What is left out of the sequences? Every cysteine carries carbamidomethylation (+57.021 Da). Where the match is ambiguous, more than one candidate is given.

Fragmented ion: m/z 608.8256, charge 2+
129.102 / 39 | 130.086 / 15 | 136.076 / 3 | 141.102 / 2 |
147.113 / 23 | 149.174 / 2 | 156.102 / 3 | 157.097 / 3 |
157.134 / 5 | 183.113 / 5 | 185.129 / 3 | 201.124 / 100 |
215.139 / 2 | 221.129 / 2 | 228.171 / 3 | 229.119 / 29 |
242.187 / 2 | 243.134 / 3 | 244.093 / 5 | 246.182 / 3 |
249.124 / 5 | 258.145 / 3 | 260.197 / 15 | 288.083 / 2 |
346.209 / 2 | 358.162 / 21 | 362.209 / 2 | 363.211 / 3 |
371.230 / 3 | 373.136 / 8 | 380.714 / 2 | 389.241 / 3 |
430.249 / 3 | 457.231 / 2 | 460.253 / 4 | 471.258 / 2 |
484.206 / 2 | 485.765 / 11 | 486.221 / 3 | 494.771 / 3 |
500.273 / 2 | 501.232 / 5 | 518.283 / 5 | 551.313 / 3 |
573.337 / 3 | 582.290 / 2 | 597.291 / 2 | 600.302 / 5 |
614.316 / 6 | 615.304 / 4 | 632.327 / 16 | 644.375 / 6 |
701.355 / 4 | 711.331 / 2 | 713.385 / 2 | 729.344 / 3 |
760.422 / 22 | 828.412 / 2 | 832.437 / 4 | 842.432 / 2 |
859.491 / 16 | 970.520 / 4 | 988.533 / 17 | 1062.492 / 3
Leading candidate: DIEVKNEELK, probability 99%
Mods: none
Chemical formula: C52H89N13O20
Backbone bonds with an ion: 9 of 9
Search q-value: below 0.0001
Protein's organism: Fusobacterium nucleatum
Observed mass: 1215.637 Da
Order not fixed by the main ion series: none
Peak annotations: a2 (201.124), y1-18 (129.102), b2 (229.119), y1 (147.113), y6 (760.422), b3 (358.162), y8 (988.533), y5 (632.327), y7 (859.491), y1-17 (130.086), y2 (260.197), y8-18^2+ (485.765), internal NEE (373.136), y5-18 (614.316), internal KNEE (501.232), internal NE (244.093), y4 (518.283), y8-18 (970.520), y5-17 (615.304), y3-18 (371.230), y8^2+ (494.771), internal IE (243.134), y9^2+ (551.313), internal VK (228.171), y7^2+ (430.249), internal NEEL (486.221), y3 (389.241), b4 (457.231), b7 (828.412), internal EVKN (471.258), internal IE-28 (215.139), y2-18 (242.187), y6^2+ (380.714), y4-18 (500.273)

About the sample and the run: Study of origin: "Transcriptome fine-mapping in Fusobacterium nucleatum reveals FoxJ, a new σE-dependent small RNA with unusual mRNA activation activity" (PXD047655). The sample comes from Fusobacterium nucleatum subsp. nucleatum ATCC 23726. Recorded for this sample: strain: ATCC 23726; material: cells; genome: NZ_CP028109.1. The proteins were cleaved with trypsin. How were the spectra acquired? On Orbitrap Fusion, using HCD.